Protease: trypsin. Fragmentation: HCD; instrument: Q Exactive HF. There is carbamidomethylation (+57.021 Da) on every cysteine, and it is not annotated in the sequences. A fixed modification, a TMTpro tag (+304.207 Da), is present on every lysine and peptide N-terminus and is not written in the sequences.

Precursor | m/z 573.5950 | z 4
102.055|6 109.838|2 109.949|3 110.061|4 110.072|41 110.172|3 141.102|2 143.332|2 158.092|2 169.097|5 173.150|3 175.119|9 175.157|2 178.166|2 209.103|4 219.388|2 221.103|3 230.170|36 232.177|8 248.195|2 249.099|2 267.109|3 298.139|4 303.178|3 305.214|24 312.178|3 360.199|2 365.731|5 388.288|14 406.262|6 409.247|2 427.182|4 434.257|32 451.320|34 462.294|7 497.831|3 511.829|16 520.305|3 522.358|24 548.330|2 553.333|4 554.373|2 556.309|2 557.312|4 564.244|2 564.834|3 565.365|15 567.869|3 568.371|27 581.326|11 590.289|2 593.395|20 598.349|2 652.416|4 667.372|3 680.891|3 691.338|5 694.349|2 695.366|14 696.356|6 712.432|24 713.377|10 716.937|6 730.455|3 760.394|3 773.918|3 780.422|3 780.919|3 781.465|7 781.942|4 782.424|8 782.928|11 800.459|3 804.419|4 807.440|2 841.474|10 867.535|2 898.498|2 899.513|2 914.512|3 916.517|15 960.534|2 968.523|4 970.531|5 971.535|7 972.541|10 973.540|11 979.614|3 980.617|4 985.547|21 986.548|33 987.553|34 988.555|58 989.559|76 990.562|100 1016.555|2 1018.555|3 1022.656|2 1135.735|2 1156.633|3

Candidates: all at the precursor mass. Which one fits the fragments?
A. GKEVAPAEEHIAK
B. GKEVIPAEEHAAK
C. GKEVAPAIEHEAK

Option B. Matching b and y ions: 5 for A, 14 for B and 5 for C.

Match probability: 99%
Ions assigned: 102.055 -> E immonium, 110.072 -> H immonium, 298.139 -> int. PAE, 305.214 -> intact tag, 365.731 -> y4^2+, 427.182 -> int. PAEE, 451.320 -> y1, 462.294 -> b3^2+, 511.829 -> b4^2+, 522.358 -> y2, 564.244 -> int. PAEEH, 568.371 -> b5^2+, 593.395 -> y3, 652.416 -> b7^2+, 716.937 -> b8^2+, 730.455 -> y4, 781.465 -> b9^2+, 970.531 -> y6-H2O, 1022.656 -> b4, 1135.735 -> b5, 1156.633 -> y8